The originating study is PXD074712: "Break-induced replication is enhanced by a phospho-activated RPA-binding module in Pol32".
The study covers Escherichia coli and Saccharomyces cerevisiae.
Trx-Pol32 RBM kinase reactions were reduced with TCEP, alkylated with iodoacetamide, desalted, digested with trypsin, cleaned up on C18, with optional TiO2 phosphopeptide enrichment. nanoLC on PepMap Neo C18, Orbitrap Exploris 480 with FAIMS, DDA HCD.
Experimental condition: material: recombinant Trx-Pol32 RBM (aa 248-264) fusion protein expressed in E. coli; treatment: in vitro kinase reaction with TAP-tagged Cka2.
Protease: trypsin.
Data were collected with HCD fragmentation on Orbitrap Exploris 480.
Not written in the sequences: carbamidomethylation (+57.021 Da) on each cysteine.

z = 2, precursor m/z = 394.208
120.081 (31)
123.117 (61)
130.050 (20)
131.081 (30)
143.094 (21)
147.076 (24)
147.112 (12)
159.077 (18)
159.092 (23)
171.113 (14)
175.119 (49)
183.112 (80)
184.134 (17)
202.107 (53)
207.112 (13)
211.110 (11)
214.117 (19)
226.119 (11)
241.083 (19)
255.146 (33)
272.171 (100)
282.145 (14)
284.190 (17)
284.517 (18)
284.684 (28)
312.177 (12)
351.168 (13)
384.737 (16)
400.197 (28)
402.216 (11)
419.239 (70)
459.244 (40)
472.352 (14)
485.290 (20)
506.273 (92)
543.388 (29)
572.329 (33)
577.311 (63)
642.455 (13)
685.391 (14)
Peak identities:
mz,ion
175.119,y1 +R
272.171,y2 +P
419.239,y3 +F
506.273,y4 +S
577.311,y5 +A
211.110,b2 +(-17.03)-QV
282.145,b3 +A
255.146,y2-NH3
402.216,y3-NH3
351.168,b4-H2O
183.112,a2
131.081,internal-AS-CO
159.077,internal-AS
171.113,internal-VA
120.081,imm(F)
Proposed peptide: (-17.03)-QVASFPR - 99%
Mods: cyclisation to pyroglutamate on the N-terminus
Intensity explained: 52%
Cleavages seen: 5 of 6
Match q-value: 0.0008
Protein: Tol-Pal system protein TolB (tolB, P0A857)
Location: 238-244
Precursor neutral mass: 786.401 Da